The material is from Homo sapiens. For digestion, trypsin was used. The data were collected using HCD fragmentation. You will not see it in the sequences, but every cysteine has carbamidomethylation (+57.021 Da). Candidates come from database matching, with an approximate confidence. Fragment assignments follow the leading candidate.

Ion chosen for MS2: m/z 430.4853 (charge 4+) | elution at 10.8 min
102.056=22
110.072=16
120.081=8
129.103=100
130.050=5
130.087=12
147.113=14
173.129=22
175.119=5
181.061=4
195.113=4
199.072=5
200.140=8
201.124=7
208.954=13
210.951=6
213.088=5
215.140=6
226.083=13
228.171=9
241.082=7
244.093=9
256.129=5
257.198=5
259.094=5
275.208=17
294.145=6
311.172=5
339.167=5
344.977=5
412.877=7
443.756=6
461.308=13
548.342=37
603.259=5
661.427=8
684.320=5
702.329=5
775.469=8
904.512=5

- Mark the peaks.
  147.113 y1, 275.208 y2, 461.308 y4, 548.342 y5, 661.427 y6, 775.469 y7, 904.512 y8, 228.171 b2, 702.329 b6, 129.103 y1-H2O, 130.087 y1-NH3, 257.198 y2-H2O, 443.756 y8-H2O 2+, 684.320 b6-H2O, 102.056 immonium E

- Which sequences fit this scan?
  VKEEESLENISSVKK (very high)

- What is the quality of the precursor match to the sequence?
  The calculated m/z equals 430.4847; accordingly, the error equals +1.3 ppm.

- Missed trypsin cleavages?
  The missed-cleavage count is 2, with no cut after K2 and K14.